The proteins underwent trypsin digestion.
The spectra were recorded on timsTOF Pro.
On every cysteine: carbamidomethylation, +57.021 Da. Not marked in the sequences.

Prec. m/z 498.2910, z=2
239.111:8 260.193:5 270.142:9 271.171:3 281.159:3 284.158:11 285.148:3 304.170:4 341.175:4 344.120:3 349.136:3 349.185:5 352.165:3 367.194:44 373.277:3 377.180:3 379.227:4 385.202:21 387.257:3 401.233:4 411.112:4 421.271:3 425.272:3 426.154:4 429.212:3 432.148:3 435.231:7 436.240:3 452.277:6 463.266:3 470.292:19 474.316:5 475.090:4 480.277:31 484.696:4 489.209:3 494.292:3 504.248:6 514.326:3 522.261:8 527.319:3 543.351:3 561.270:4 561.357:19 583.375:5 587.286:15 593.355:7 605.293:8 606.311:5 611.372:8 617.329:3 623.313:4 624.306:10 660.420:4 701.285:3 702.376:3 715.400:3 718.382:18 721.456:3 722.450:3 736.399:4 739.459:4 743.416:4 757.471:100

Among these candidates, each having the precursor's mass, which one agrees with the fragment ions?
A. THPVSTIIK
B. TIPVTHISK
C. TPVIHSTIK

The answer is THPVSTIIK, option A. Ion matches (b and y): 10 for A, 0 for B and 2 for C.

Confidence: confident, 99%
Labelled peaks:
239.111  b2
260.193  y2
284.158  internal PVS
373.277  y3
385.202  internal PVST
401.233  internal VSTI
435.231  b4
474.316  y4
504.248  b5-H2O
522.261  b5
543.351  y5-H2O
561.357  y5
605.293  b6-H2O
611.372  internal PVSTII
623.313  b6
660.420  y6
718.382  b7-H2O
736.399  b7
739.459  y7-H2O
757.471  y7